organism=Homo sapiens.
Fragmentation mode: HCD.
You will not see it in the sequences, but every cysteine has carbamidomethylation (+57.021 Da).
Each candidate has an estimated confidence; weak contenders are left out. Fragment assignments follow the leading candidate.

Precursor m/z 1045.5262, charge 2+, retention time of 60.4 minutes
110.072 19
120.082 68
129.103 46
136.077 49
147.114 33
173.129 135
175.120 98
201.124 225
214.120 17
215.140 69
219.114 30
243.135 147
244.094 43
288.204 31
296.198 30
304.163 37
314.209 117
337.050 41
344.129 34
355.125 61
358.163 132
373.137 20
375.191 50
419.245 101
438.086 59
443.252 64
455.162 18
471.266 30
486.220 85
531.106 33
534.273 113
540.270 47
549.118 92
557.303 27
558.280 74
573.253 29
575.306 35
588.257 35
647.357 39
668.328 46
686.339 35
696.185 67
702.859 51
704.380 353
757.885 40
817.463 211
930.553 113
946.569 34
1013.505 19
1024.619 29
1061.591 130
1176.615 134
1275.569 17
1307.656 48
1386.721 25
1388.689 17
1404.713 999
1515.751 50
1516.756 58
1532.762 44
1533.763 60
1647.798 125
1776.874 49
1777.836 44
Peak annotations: y1 175.120; y2 288.204; y3 419.245; y4 534.273; y5 647.357; y6 704.380; y7 817.463; y8 930.553; y9 1061.591; y10 1176.615; y11 1307.656; y12 1404.713; y12++ 702.859; y13 1532.762; y14 1647.798; b2 201.124; b3 314.209; b4 443.252; b5 558.280; b6 686.339; y13-NH3 1515.751; y13-H2O++ 757.885; b3-H2O 296.198; b5-H2O 540.270; b6-H2O 668.328; a2 173.129; internal LE-CO 215.140; internal LE 243.135; internal DQ 244.094; internal PMD 344.129; internal EDQ-H2O 355.125; internal LED 358.163; internal EDQ 373.137; internal LEDQ 486.220; internal PMDML 588.257; y13-NH3 isotope 1516.756; y13 isotope 1533.763
Leading candidate: SILEDQPMDMLLGLDMLR (firm)
PTMs: none | Molecular formula: C89H152N22O29S3 | Matched intensity: 81% | Bond coverage: 16 of 17 | Protein match: Protein DDI1 homolog 1 (DDI1, Q8WTU0) | Protein positions: 319-336 | Stretches of unproven order: S1-I2